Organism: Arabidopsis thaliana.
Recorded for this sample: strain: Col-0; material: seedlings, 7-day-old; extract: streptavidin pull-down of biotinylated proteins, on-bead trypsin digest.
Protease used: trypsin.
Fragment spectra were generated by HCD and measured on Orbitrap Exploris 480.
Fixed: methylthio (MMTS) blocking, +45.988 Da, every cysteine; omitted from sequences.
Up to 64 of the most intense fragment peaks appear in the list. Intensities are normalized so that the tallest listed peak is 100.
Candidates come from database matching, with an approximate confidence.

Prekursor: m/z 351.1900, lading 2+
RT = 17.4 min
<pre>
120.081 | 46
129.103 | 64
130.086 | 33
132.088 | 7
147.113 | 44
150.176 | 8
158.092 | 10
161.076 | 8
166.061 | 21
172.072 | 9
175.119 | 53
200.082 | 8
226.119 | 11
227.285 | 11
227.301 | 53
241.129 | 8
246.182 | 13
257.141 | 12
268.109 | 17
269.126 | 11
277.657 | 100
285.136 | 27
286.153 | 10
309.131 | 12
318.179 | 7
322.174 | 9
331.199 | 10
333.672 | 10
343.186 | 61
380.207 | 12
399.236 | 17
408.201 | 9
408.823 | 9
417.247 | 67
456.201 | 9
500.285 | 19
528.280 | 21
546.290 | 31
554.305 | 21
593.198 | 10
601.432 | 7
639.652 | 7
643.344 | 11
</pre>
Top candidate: FHGGGVK 0.90
Monoisotopic mass: 700.3657 Da
Error: -0.3 ppm
Bond coverage: 4 of 6
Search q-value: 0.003
Neutral mass: 700.365 Da
Specificity: one end was not made by the enzyme
Peaks accounted for:
<pre>
120.081 | 46 = F immonium
129.103 | 64 = y1-H2O
130.086 | 33 = y1-NH3
132.088 | 7 = ?
147.113 | 44 = y1
150.176 | 8 = ?
158.092 | 10 = ?
161.076 | 8 = ?
166.061 | 21 = ?
172.072 | 9 = GGG internal
175.119 | 53 = ?
200.082 | 8 = ?
226.119 | 11 = ?
227.285 | 11 = ?
227.301 | 53 = ?
241.129 | 8 = ?
246.182 | 13 = y2
257.141 | 12 = a2
268.109 | 17 = ?
269.126 | 11 = ?
277.657 | 100 = y6++
285.136 | 27 = b2
286.153 | 10 = ?
309.131 | 12 = HGGG internal
318.179 | 7 = ?
322.174 | 9 = ?
331.199 | 10 = ?
333.672 | 10 = ?
343.186 | 61 = ?
380.207 | 12 = ?
399.236 | 17 = ?
408.201 | 9 = ?
408.823 | 9 = ?
417.247 | 67 = y5
456.201 | 9 = b5
500.285 | 19 = ?
528.280 | 21 = ?
546.290 | 31 = ?
554.305 | 21 = y6
593.198 | 10 = ?
601.432 | 7 = ?
639.652 | 7 = ?
643.344 | 11 = ?
</pre>